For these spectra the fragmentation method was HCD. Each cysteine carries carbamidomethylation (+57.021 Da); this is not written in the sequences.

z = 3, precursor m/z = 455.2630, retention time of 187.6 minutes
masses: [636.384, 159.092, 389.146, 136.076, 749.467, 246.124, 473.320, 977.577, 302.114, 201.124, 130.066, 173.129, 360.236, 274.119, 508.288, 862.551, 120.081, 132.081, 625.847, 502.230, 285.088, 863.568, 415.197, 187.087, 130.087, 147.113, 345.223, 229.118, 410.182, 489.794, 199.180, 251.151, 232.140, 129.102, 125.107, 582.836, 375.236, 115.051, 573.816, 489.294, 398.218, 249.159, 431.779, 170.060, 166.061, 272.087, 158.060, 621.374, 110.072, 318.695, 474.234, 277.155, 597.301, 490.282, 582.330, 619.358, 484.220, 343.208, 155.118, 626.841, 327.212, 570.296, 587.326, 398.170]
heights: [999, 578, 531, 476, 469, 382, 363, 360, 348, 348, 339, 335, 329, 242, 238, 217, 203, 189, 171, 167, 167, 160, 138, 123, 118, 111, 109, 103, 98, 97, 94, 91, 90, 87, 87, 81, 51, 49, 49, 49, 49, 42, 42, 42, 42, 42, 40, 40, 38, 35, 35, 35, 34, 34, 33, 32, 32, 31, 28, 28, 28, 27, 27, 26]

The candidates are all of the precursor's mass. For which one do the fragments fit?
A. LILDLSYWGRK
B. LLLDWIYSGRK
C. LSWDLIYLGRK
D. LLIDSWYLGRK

C, namely LSWDLIYLGRK. b and y ions matched in the spectrum: 3 for A, 3 for B, 15 for C and 6 for D.

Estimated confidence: 0.99
Peak assignments:
* 147.113 = y1
* 360.236 = y3
* 473.320 = y4
* 636.384 = y5
* 318.695 = y5²⁺
* 749.467 = y6
* 375.236 = y6²⁺
* 862.551 = y7
* 431.779 = y7²⁺
* 977.577 = y8
* 489.294 = y8²⁺
* 582.330 = y9²⁺
* 625.847 = y10²⁺
* 201.124 = b2
* 502.230 = b4
* 129.102 = y1-H2O
* 130.087 = y1-NH3
* 343.208 = y3-NH3
* 619.358 = y5-NH3
* 573.816 = y9-NH3²⁺
* 484.220 = b4-H2O
* 597.301 = b5-H2O
* 173.129 = a2
* 474.234 = a4
* 229.118 = int(DL)
* 246.124 = int(SW-CO)
* 249.159 = int(IY-CO)
* 274.119 = int(SW)
* 277.155 = int(IY)
* 302.114 = int(WD)
* 327.212 = int(LGR)
* 389.146 = int(SWD)
* 415.197 = int(WDL)
* 136.076 = imm(Y)
* 159.092 = imm(W)